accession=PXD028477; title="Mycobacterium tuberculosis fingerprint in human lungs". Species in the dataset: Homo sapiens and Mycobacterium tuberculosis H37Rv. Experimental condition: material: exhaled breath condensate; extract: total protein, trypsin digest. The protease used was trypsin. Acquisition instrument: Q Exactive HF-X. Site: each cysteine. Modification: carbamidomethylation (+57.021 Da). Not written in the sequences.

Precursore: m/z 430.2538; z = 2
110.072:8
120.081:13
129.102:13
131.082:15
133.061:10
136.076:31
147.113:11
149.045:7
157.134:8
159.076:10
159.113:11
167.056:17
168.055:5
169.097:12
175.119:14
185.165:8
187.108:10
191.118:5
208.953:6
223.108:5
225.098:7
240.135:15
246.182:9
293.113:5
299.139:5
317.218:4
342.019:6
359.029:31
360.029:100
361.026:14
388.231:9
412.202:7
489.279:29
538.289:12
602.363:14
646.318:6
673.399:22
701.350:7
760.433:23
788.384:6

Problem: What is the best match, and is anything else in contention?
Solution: VSALTAAAR
ID confidence: almost certain, 99%
Competing matches: none found

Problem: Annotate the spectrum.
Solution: {"a2+": 159.11, "b2-H2O+": 169.10, "y1+": 175.12, "b2+": 187.11, "b3-H2O+": 240.14, "y4+": 388.23, "y5+": 489.28, "y6+": 602.36, "y7+": 673.40, "y8+": 760.43}

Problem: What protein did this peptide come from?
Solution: NADH-quinone oxidoreductase subunit L (nuoL, P9WIW1, Mycobacterium tuberculosis), residues 543 to 551.

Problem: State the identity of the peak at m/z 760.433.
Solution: The signal at m/z 760.433 is annotated y8+: the last 8 residues (SALTAAAR), charge 1+.

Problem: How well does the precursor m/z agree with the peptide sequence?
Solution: The mass error is +0.9 ppm, as the calculated m/z is 430.2534.